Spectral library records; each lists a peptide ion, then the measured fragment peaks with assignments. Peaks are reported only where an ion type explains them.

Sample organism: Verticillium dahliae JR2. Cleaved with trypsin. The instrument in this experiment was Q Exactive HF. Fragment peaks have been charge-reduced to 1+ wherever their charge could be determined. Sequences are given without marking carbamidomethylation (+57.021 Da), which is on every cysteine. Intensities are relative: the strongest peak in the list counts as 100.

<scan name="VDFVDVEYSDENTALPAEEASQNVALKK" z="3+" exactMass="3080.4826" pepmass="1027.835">
<mz_array>215.103 219.149 235.108 247.144 263.103 275.208 314.171 344.145 362.171 433.245 443.217 459.329 461.241 477.201 507.208 548.274 558.255 576.267 672.439 675.338 887.534 958.568 1087.614 1216.649 1287.700 1366.734 1384.742 1497.825 1568.863 1669.915 1783.955 1913.006 2028.028 2115.052 2278.116 2389.147 2407.165 2506.224 2604.252 2621.258</mz_array>
<intensity_array>7 4 2 2 3 3 2 4 27 5 2 5 5 9 2 2 3 13 2 3 4 4 5 2 2 3 100 17 8 4 2 3 3 9 11 4 8 5 2 10</intensity_array>
<assignment>"b2" "int FV-CO" "int DF-CO" "int FV" "int DF" "y2" "int VDV" "int DVE" "b3" "a4" "int VDVE" "y4" "b4" "int DFVD" "int DVEY" "a5" "b5-H2O" "b5" "y6" "b6" "y8" "y9" "y10" "y11" "y12" "y13-H2O" "y13" "y14" "y15" "y16" "y17" "y18" "y19" "y20" "y21" "y22-H2O" "y22" "y23" "y24-NH3" "y24"</assignment>
</scan>
Probability correct: 99%

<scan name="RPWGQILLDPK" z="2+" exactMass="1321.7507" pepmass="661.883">
<mz_array>101.108 129.102 130.087 147.113 213.087 226.155 227.138 244.165 359.194 625.318 738.409 851.484 936.581 964.572 1061.593 1062.575 1079.600 1322.760</mz_array>
<intensity_array>2 15 3 13 4 17 2 100 2 3 3 5 2 4 2 9 95 18</intensity_array>
<assignment>"immonium K" "y1-H2O" "y1-NH3" "y1" "int DP" "y2-H2O" "y2-NH3" "y2" "y3" "b5" "b6" "b7" "a8" "b8" "b9-H2O" "b9-NH3" "b9" "precursor"</assignment>
</scan>
Probability correct: 99%

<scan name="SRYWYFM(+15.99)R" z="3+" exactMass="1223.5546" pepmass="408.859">
<mz_array>120.081 136.076 159.092 175.119 227.114 244.141 258.157 322.155 379.208 405.225 407.204 469.225 565.288 568.288 593.283 632.290 728.352 756.351</mz_array>
<intensity_array>41 100 40 21 26 28 21 20 9 83 17 50 92 36 41 7 7 4</intensity_array>
<assignment>"immonium F" "immonium Y" "immonium W" "y1" "b2-NH3" "b2" "y2-CH4SO" "y2" "a3" "y3-CH4SO" "b3" "y3" "a4" "y4-CH4SO" "b4" "y4" "a5" "b5"</assignment>
</scan>
Probability correct: 99%